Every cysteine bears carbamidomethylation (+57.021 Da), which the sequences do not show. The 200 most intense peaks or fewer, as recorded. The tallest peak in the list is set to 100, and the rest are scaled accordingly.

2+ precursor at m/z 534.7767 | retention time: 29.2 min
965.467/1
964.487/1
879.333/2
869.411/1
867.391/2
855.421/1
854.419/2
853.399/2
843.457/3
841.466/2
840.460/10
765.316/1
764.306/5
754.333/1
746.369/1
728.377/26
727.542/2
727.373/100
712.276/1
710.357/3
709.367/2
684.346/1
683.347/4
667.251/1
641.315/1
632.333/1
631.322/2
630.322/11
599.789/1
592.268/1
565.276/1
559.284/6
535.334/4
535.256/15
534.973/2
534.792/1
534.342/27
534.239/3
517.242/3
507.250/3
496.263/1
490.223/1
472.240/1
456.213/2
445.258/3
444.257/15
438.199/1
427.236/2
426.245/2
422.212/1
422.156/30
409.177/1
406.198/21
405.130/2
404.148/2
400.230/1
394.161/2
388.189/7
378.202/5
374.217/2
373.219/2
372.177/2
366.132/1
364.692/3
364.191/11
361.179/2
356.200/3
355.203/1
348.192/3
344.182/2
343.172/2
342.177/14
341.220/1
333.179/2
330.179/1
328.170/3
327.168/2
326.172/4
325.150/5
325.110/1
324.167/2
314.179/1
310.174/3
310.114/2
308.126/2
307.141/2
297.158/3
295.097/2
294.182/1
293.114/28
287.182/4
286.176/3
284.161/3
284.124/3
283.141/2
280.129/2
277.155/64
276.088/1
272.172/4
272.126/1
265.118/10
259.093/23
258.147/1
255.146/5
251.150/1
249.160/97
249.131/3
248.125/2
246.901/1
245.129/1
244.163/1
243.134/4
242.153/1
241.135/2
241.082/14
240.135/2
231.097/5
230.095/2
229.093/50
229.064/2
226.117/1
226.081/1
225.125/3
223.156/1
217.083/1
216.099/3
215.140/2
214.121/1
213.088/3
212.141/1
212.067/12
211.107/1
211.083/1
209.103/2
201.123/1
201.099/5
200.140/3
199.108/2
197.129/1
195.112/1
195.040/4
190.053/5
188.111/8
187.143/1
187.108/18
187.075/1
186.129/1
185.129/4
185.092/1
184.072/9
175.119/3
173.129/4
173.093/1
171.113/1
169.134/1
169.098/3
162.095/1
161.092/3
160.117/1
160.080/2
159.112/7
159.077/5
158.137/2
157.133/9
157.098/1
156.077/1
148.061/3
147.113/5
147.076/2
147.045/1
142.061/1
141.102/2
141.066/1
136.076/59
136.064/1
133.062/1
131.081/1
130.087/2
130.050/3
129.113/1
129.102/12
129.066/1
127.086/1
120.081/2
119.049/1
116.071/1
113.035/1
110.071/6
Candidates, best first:
1. NNLPADATPR | 99%
Molecular formula: C44H73N15O16 | Taxon: Danio rerio | Measured neutral mass: 1067.539 Da | Order taken from the database: none
What each peak is:
727.37  y7
229.09  b2
728.38  y7 isotope
444.26  y4
342.18  b3
212.07  b2-NH3
630.32  y6
364.19  y7(2+)
840.46  y8
559.28  y5
325.15  b3-NH3
201.10  a2
255.15  y2-NH3
272.17  y2
445.26  y4 isotope
175.12  y1
364.69  y7(2+) isotope
284.12  internal PAD
709.37  y7-H2O
324.17  b3-H2O
631.32  y6 isotope
841.47  y8 isotope
230.10  b2 isotope
373.22  y3
426.25  y4-H2O
129.11  R immonium
211.08  b2-H2O
314.18  a3

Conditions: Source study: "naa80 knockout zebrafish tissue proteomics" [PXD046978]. organism=Danio rerio. Sample conditions: material: gut; genotype: wild type. enzyme=trypsin. Mass spectrometer Orbitrap Exploris 480, fragmentation HCD.